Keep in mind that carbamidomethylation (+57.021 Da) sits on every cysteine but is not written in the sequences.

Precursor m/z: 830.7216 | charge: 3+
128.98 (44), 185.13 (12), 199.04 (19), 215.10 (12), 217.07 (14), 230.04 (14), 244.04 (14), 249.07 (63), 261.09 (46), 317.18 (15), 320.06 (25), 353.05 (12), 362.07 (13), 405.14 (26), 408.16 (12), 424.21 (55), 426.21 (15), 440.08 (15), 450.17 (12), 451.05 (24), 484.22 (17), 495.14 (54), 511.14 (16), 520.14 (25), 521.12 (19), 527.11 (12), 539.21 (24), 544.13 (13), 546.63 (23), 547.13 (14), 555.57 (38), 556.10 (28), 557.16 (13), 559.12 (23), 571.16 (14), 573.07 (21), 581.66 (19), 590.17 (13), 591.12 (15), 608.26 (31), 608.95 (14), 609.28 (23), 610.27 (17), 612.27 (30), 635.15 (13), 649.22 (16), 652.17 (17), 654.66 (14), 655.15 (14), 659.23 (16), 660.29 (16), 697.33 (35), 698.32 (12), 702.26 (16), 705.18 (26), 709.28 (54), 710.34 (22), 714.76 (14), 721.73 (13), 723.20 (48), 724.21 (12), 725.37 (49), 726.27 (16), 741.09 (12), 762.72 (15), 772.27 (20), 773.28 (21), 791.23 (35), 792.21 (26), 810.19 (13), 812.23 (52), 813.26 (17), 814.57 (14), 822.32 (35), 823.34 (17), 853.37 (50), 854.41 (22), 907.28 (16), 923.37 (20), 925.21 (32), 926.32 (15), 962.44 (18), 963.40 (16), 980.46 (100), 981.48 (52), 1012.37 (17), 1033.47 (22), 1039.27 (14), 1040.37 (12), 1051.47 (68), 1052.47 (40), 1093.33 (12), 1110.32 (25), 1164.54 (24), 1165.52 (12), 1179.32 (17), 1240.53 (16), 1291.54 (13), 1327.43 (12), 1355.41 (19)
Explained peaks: [(261.09, "y2 +NK"), (424.21, "y3 +Y"), (495.14, "y4 +A"), (608.26, "y5 +L"), (709.28, "y6 +T"), (822.32, "y7 +L"), (923.37, "y8 +T"), (980.46, "y9 +G"), (1051.47, "y10 +A"), (1164.54, "y11 +L"), (249.07, "b2 +M[+15.9949]T"), (320.06, "b3 +A"), (451.05, "b4 +M"), (652.17, "b6 +SN"), (723.20, "b7 +A"), (810.19, "b8 +S"), (925.21, "b9 +D"), (1039.27, "b10 +N"), (1110.32, "b11 +A"), (128.98, "y1-H2O"), (244.04, "y2-NH3"), (962.44, "y9-H2O"), (1033.47, "y10-H2O"), (635.15, "b6-NH3"), (705.18, "b7-H2O"), (907.28, "b9-H2O"), (1093.33, "b11-NH3"), (1179.32, "b12-H2O"), (520.14, "b5-H2O or b10^2"), (590.17, "b12-H2O^2 or y5-H2O"), (710.34, "y6 M+1"), (724.21, "b7 M+1"), (823.34, "y7 M+1"), (926.32, "b9 M+1"), (981.48, "y9 M+1"), (1052.47, "y10 M+1"), (1165.52, "y11 M+1")]
Assignment: M[+15.9949]TAMSNASDNASELAGTLTLAYNK
Posterior probability: 0.95
Modifications: oxidation on M1
Calculated monoisotopic mass: 2489.1414 Da
Precursor error: +0.6 ppm
Share of listed intensity explained: 49%
Bonds covered: 19 of 23
Species: Trichodesmium erythraeum
Measured neutral mass: 2489.143 Da
Order not shown by the fragments: M1-T2, S5-N6, S12-E13, N23-K24

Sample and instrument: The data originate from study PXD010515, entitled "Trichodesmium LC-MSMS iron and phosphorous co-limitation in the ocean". Taxon: Trichodesmium erythraeum IMS101. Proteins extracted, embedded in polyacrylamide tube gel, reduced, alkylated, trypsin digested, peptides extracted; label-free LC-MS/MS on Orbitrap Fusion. Experimental condition: strain: IMS101. Digestion enzyme: trypsin. Note that the instrument was Orbitrap Fusion. Expect fragment mass errors of up to 0.5 m/z.